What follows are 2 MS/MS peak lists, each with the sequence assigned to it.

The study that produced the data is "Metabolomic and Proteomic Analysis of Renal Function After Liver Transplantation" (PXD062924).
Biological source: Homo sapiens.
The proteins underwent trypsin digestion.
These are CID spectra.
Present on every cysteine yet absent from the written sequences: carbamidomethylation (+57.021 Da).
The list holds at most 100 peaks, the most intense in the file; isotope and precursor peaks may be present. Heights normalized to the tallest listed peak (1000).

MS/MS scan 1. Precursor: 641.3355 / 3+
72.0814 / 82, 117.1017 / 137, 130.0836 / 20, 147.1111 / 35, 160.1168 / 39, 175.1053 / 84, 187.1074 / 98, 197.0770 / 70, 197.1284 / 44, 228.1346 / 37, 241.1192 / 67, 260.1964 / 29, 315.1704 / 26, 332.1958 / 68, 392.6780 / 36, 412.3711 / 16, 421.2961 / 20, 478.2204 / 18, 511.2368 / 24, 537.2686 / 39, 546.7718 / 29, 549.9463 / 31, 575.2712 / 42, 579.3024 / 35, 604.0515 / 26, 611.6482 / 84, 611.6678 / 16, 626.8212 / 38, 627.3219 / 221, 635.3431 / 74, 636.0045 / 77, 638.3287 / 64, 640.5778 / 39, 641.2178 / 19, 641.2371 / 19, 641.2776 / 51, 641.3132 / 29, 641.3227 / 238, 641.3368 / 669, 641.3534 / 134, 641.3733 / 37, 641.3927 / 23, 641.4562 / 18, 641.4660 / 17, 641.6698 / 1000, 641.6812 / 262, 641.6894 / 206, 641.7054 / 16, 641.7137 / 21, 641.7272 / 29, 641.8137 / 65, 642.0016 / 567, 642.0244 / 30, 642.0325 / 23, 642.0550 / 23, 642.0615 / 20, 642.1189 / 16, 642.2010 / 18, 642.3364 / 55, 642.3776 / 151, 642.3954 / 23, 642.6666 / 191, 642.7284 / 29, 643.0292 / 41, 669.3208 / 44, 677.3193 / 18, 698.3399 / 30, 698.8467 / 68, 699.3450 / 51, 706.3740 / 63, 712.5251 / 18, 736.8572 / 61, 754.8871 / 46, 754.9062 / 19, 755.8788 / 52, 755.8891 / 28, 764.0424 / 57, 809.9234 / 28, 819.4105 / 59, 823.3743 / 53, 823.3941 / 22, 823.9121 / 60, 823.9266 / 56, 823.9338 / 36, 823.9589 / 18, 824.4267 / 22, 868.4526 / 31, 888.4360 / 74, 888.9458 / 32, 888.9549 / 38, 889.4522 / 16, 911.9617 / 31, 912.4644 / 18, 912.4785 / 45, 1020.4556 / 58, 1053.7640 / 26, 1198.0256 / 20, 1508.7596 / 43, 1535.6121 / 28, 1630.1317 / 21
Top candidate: VKGEYDMTVPKLEGDLK
ID confidence: good
Alternatives: none in contention
Precursor mass error: -1.0 ppm | Protein: Neuroblast differentiation-associated protein AHNAK (AHNAK, Q09666) | Taxon: Homo sapiens
Identified fragments:
  72.0814 imm. V
  130.0836 y(1)-NH3+
  147.1111 y(1)+
  260.1964 y(2)+
  635.3431 parent-H2O+++
  641.3368 parent+++
  754.8871 y(13)++
  819.4105 y(14)++
  823.3743 b(7)+
  823.3941 b(15)-NH3++
  888.4360 b(16)++
  888.9458 b(16)++ isotope
  889.4522 b(16)++ 2nd isotope
  911.9617 y(16)++
  912.4644 y(16)++ isotope
  1508.7596 y(13)+

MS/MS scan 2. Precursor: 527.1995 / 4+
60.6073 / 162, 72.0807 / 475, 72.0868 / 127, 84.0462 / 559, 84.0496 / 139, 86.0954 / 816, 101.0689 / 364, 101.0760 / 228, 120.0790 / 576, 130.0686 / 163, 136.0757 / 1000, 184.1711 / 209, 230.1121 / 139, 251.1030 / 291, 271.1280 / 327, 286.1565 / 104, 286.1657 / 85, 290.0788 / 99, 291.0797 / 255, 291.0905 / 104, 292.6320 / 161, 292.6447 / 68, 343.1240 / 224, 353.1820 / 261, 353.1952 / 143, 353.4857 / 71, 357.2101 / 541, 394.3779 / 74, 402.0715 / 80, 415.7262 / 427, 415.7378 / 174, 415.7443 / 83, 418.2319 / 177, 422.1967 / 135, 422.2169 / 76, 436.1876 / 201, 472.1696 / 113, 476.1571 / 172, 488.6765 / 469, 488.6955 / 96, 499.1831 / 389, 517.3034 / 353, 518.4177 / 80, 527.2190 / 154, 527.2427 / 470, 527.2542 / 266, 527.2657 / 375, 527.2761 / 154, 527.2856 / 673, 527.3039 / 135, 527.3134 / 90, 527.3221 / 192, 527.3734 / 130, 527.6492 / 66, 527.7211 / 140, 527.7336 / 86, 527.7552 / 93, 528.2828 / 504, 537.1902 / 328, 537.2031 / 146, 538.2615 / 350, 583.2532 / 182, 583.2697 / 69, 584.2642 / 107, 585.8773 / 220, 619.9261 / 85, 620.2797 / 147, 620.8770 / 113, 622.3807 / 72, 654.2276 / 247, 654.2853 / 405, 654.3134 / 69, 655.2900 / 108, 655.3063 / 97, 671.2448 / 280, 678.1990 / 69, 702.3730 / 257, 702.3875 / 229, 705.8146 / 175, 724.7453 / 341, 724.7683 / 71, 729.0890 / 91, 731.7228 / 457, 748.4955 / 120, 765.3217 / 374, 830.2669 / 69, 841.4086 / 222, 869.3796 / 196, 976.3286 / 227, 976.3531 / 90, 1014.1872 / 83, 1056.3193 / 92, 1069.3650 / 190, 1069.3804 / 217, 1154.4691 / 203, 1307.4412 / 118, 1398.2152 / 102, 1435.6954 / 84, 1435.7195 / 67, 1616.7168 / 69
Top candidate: YSDASDCHGEDSQAFCEK
ID confidence: good
Alternatives: none in contention
Precursor mass error: -2.3 ppm | Protein: Alpha-2-macroglobulin (A2M, P01023) | Taxon: Homo sapiens
Identified fragments:
  120.0790 imm. F
  130.0686 y(2)-NH3++
  136.0757 imm. Y
  251.1030 b(2)+
  436.1876 y(3)+
  583.2532 y(4)+
  654.2853 y(5)+
  655.2900 y(5)+ isotope
  765.3217 y(6)-NH3+
  869.3796 y(7)+